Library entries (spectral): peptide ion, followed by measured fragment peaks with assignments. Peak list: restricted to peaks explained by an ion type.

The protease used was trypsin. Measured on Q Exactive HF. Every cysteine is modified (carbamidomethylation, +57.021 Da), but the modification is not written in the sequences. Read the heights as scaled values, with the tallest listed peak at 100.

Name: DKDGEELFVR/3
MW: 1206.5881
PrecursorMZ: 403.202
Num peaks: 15
158.092 6 y1-NH3
173.055 2 DG internal
175.118 46 y1
219.148 22 FV-CO internal
226.117 7 b2-H2O
244.128 4 b2
247.144 4 FV internal
257.160 13 y2-NH3
274.186 40 y2
359.155 7 b3
421.254 100 y3
534.339 26 y4
545.222 5 b5
663.378 4 y5
674.261 4 b6
Chance of being right: 0.99